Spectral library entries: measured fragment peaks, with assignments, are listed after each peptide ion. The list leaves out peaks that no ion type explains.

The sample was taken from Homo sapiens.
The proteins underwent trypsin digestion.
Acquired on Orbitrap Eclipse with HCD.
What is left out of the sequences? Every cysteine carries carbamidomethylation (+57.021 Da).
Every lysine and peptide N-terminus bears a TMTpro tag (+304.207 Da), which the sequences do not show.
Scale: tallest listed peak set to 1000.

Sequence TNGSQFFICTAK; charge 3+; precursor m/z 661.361
	120.081 [1000] imm. F
	267.149 [75] int FF-CO
	295.144 [49] int FF
	305.214 [216] cleaved tag
	406.262 [118] b1
	451.320 [696] y1
	520.305 [94] b2
	522.357 [484] y2
	577.326 [195] b3
	623.404 [290] y3
	646.347 [178] b4-H2O
	664.358 [234] b4
	764.421 [86] a5
	774.406 [69] b5-H2O
	783.435 [201] y4
	792.416 [700] b5
	911.488 [86] a6
	939.484 [294] b6
	940.487 [323] b6 isotope
	1086.551 [80] b7
Reliability: confident, 99%

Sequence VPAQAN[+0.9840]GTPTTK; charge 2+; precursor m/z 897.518
	169.097 [43] int PA
	200.103 [22] int AQ
	297.155 [141] int PAQ
	305.214 [413] cleaved tag
	368.192 [63] int PAQA
	376.287 [569] a1
	404.282 [1000] b1
	451.319 [147] y1
	483.219 [57] int PAQAN[+0.9840]
	544.377 [22] a3
	552.367 [180] y2
	572.372 [38] b3
	653.417 [23] y3
	700.430 [67] b4
	732.458 [31] y4-H2O
	750.467 [534] y4
	851.515 [55] y5
	886.492 [54] b6
	908.535 [224] y6
	1005.550 [40] y7-H2O
	1023.563 [111] y7
	1044.560 [26] b8
	1094.598 [67] y8
	1372.740 [29] y11-H2O
	1390.745 [144] y11
Reliability: confident, 99%

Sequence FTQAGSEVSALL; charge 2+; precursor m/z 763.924
	159.076 [51] int SA
	198.087 [129] int AGS-H2O
	199.071 [248] int SE-H2O
	216.097 [52] int AGS
	217.081 [150] int SE
	245.186 [128] y2
	272.160 [43] int SAL
	305.214 [79] cleaved tag
	424.287 [71] a1
	452.282 [385] b1
	535.320 [127] b2-H2O
	553.330 [345] b2
	653.394 [92] a3
	663.378 [82] b3-H2O
	681.388 [1000] b3
	724.430 [83] a4
	752.425 [644] b4
	792.420 [49] b5-NH3
	809.446 [693] b5
	868.482 [92] a6
	878.467 [378] b6-H2O
	896.478 [452] b6
	997.525 [109] a7
	1007.510 [137] b7-H2O
	1025.520 [700] b7
	1124.588 [80] b8
	1193.609 [80] b9-H2O
	1211.620 [57] b9
Reliability: confident, 99%

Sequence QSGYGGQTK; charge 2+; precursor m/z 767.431
	136.076 [55] imm. Y
	305.214 [455] cleaved tag
	405.278 [280] a1
	433.273 [1000] b1
	451.320 [568] y1
	492.310 [61] a2
	520.305 [244] b2
	552.367 [429] y2
	577.326 [252] b3
	663.398 [69] y3-NH3
	680.425 [115] y3
	712.395 [290] a4
	737.447 [259] y4
	740.389 [376] b4
	758.424 [193] precursor-H2O++
	758.915 [82] precursor-NH3++
	794.469 [556] y5
	797.411 [223] b5
	854.431 [255] b6
	954.497 [154] a7
	957.533 [134] y6
	982.490 [433] b7
	1014.553 [315] y7
	1055.542 [79] a8
	1083.540 [193] b8
	1101.583 [476] y8
Reliability: confident, 99%